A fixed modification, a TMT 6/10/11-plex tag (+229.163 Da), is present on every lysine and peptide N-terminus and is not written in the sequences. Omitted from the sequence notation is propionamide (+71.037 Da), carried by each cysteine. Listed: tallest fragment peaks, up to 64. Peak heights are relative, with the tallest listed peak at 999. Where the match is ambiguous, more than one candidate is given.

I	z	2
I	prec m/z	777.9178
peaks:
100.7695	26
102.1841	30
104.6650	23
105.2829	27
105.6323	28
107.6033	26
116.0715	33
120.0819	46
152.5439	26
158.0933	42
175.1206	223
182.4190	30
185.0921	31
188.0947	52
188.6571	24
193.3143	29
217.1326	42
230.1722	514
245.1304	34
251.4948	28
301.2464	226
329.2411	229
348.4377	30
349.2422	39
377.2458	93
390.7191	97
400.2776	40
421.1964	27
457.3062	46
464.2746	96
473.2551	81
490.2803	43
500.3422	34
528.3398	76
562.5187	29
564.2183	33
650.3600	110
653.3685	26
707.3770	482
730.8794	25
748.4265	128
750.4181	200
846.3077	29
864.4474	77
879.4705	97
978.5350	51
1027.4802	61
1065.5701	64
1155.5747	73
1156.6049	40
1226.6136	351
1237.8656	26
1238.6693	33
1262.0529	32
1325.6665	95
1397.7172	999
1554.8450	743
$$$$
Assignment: VAGAYGMVSPFAR
Match probability: 0.99
Molecular formula: C68[13C]4H112N17[15N]O18S
Calculated monoisotopic mass: 1553.8227 Da
Error: -1.1 ppm
Share of listed intensity explained: 51%
Labelled peaks: y1 (175.1206) | y4 (490.2803) | y8 (864.4474) | y11 (1155.5747) | y12 (1226.6136) | b1 (329.2411) | b2 (400.2776) | b3 (457.3062) | b4 (528.3398) | b6 (748.4265) | b7 (879.4705) | b8 (978.5350) | b9 (1065.5701) | y1-NH3 (158.0933) | y4-NH3 (473.2551) | a1 (301.2464) | a4 (500.3422) | p (1554.8450) | imm(F) (120.0819) | cleaved tag (230.1722)

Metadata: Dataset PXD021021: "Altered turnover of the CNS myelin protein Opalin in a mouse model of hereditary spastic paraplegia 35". The sample originates from Mus musculus. Sample conditions: material: brain myelin; mixed conditions: wild type and FA2H knockout at 6, 13 and 17 months. The digesting enzyme was trypsin. Which instrument? LTQ Orbitrap Velos. Note that fragments of known charge are reported as if singly charged.